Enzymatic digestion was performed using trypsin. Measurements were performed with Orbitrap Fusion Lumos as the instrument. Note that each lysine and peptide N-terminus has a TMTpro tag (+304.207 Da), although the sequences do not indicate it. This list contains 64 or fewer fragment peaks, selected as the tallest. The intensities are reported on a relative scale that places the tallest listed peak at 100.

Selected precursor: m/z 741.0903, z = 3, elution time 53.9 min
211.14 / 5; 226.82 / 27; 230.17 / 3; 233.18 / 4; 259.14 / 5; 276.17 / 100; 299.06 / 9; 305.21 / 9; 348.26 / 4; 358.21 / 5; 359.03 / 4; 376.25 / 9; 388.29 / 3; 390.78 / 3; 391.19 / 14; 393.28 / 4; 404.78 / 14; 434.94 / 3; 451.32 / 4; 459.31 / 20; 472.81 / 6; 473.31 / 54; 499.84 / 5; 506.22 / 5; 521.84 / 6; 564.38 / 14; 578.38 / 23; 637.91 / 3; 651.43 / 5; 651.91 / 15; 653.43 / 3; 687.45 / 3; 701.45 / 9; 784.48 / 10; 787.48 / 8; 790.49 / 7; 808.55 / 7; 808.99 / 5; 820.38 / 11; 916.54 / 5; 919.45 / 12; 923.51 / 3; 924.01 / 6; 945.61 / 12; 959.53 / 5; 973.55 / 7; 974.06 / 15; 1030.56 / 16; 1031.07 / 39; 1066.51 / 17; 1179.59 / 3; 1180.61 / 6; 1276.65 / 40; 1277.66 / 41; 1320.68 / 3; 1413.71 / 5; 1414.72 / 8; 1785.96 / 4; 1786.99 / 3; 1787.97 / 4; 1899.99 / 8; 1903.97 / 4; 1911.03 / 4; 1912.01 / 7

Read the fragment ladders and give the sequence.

For precursor m/z 741.0903 and charge 3+: neutral mass 2220.249 Da.

We read the y series from the C-terminus, starting from water plus a proton (19.018):
y2 276.17: +257.15 = possibly R + T (order not shown)
y3 391.19: +115.02 = D
y4 506.22: +115.03 = D
y? 820.38: +314.16 = a gap (residues unknown)
y? 919.45: +99.07 = V
y? 1066.51: +147.06 = F
y? 1179.59: +113.08 = L/I
y? 1276.65: +97.06 = P
y? 1413.71: +137.06 = H
Difference between MH+ and the last y ion: 807.55 = possibly A + K(+304.21), after taking off the terminal +304.21 (order not shown)

b-ion series, N-terminus onward, starting at 1.007 (a proton):
b1 376.25: +375.24 = A with the terminal +304.21
b2 808.55: +432.30 = K(+304.21)
b3 945.61: +137.06 = H

The steps fix AKHPLFV[314.16 Da]DD[257.15 Da], where a mass stands for residues that they leave open. L = Leu or Ile.

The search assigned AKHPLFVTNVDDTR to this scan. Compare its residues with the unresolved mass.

The gap of 314.16 is TNV, calculated 314.159.
The gap of 257.15 is TR, calculated 257.149.
The peptide's calculated mass is 2220.251 Da.

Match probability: 99%
Explained peaks:
ion	m/z
y2	276.17
b3^2	473.31
y11 iso1	1277.66
y11	1276.65
b5^2	578.38
y9	1066.51
b12^2 iso1	974.06
b6^2	651.91
b2^2	404.78
y3	391.19
b3	945.61
y8	919.45
y7	820.38
b1	376.25
intact tag	305.21
b7^2	701.45
y12 iso1	1414.72
b12^2	973.55
b2	808.55
y13^2 iso1	924.01
b4^2	521.84
int. PL	211.14
y12	1413.71
int. PLF	358.21
b9^2	808.99
y2-NH3	259.14
y4	506.22
a1	348.26
y13^2	923.51
y10	1179.59